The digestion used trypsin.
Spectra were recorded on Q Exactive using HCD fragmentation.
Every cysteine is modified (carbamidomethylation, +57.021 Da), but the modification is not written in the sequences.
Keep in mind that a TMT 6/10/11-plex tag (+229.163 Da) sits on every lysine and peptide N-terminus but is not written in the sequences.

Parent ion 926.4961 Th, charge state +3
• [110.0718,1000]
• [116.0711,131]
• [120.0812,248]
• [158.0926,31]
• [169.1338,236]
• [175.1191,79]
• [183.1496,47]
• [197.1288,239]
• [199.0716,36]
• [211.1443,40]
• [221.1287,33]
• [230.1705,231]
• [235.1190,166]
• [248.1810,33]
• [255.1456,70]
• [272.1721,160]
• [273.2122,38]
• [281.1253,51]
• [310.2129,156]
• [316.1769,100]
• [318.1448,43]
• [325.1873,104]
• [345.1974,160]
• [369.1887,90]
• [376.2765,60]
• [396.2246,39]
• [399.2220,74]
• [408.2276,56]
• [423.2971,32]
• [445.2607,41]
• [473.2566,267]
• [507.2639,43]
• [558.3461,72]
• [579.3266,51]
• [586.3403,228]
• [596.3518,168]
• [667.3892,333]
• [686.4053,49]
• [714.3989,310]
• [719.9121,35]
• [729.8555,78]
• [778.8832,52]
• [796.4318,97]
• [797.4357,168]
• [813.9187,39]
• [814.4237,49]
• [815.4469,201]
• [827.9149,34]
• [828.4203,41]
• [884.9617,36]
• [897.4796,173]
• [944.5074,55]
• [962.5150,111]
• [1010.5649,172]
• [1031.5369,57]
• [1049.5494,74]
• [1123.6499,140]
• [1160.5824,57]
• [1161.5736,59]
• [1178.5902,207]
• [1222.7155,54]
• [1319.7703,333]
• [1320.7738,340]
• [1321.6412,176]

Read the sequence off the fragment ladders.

For the precursor at m/z 926.4961 in charge state 3+, the neutral mass is 2776.466 Da.

y ions in order from the C-terminus, measured from water plus a proton (19.018):
y1 175.1191: +156.1013 = R
y2 272.1721: +97.0530 = P
y? 596.3518: +324.1797 = a stretch that the mass alone does not identify
y? 667.3892: +71.0374 = A
y? 796.4318: +129.0426 = E
y? 897.4796: +101.0478 = T
y? 1010.5649: +113.0853 = L/I
y? 1123.6499: +113.0850 = L/I
y? 1222.7155: +99.0656 = V
y? 1319.7703: +97.0548 = P
What remains between the final y ion and the whole peptide (MH+)? 1457.70 = a stretch that the mass alone does not identify

Reading from the N-terminal end, the b series starts at a proton (1.007):
b1 345.1974: +344.1901 = D with the terminal +229.16
b2 473.2566: +128.0592 = Q
b3 586.3403: +113.0837 = L/I
b4 714.3989: +128.0586 = Q
b5 815.4469: +101.0480 = T
b6 962.5150: +147.0681 = F
b7 1049.5494: +87.0344 = S
b8 1178.5902: +129.0408 = E
b9 1321.6412: +143.0510 = E(+14.02)

From b 1321.6412, y 1319.7703 and the neutral mass: 137.07 = H

The steps fix DQLQTFSEE(me)HPVLLTEA{324.1797}PR, where a mass stands for residues that they leave open. L = Leu or Ile.

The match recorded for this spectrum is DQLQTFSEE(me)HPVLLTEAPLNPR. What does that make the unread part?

PLN weighs 324.180, for the gap of 324.1797.
The peptide's calculated mass is 2776.460 Da.

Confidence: 90%
Peak labels: 110.0718 -> immonium H, 120.0812 -> immonium F, 158.0926 -> y1-NH3, 169.1338 -> internal PV-CO, 175.1191 -> y1, 183.1496 -> internal PL-CO, 197.1288 -> internal PV, 211.1443 -> internal PL, 230.1705 -> tag ion, 235.1190 -> internal HP, 255.1456 -> y2-NH3, 272.1721 -> y2, 281.1253 -> internal E(me)H, 310.2129 -> internal PVL, 325.1873 -> internal PLN, 345.1974 -> b1, 369.1887 -> y3-NH3, 396.2246 -> internal APLN, 423.2971 -> internal PVLL, 445.2607 -> a2, 473.2566 -> b2, 558.3461 -> a3, 579.3266 -> y5-NH3, 586.3403 -> b3, 596.3518 -> y5, 667.3892 -> y6, 686.4053 -> a4, 714.3989 -> b4, 719.9121 -> y13-H2O^2, 729.8555 -> b10^2, 796.4318 -> y7, 797.4357 -> b5-H2O, 815.4469 -> b5, 827.9149 -> b12^2, 828.4203 -> b12^2 isotope, 897.4796 -> y8, 944.5074 -> b6-H2O, 962.5150 -> b6, 1010.5649 -> y9, 1031.5369 -> b7-H2O, 1049.5494 -> b7, 1123.6499 -> y10, 1160.5824 -> b8-H2O, 1161.5736 -> b8-NH3, 1178.5902 -> b8, 1222.7155 -> y11, 1319.7703 -> y12, 1320.7738 -> y12 isotope, 1321.6412 -> b9